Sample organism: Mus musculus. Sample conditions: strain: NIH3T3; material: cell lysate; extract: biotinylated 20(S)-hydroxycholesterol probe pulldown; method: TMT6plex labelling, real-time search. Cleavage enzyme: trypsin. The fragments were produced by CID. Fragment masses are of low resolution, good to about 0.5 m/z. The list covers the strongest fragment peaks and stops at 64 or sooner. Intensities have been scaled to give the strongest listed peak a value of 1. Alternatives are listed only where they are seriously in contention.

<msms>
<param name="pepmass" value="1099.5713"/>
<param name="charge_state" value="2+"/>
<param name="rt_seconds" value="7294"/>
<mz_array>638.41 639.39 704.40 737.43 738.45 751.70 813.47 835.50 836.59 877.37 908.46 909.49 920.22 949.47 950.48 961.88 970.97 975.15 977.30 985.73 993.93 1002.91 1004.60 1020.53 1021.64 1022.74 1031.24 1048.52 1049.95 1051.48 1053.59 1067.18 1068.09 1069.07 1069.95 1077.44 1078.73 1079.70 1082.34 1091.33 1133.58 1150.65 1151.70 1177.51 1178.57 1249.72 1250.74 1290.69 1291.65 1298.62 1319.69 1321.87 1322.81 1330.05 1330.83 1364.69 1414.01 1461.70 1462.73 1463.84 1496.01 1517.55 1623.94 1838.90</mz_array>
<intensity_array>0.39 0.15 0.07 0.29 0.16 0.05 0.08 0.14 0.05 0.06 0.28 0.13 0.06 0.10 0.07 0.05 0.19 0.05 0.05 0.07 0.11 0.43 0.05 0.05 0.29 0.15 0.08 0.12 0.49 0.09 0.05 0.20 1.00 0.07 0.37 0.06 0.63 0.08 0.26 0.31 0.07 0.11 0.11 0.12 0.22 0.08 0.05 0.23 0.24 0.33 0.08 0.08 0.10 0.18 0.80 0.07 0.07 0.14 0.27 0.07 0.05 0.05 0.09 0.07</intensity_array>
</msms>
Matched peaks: 737.43 y4; 908.46 y6 +GN; 1021.64 y7 +I; 1150.65 y8 +E; 1249.72 y9 +V; 704.40 b5; 835.50 b6 +M; 949.47 b7 +N; 1048.52 b8 +V; 1177.51 b9 +E; 1290.69 b10 +I; 1461.70 b12 +GN; 1004.60 y7-NH3; 1133.58 y8-NH3; 1020.53 a8; 1319.69 a11; 738.45 y4 isotope; 836.59 b6 isotope; 909.49 y6 isotope; 950.48 b7 isotope; 1022.74 y7 isotope; 1250.74 y9 isotope
Sequences that fit: {"[TMT6plex]-MTNGAMNVEIGNPTYK[TMT6plex]": "highly likely"}
Mods: a TMT 6/10/11-plex tag on the N-terminus and a TMT 6/10/11-plex tag on K16 | Elemental formula: C89[13C]8H158N22[15N]2O29S2 | Monoisotopic mass: 2197.1277 Da | Cleavages seen: 7 of 15 | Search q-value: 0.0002 | From protein: Prolow-density lipoprotein receptor-related protein 1 (Lrp1, Q91ZX7) | Protein positions: 4460-4475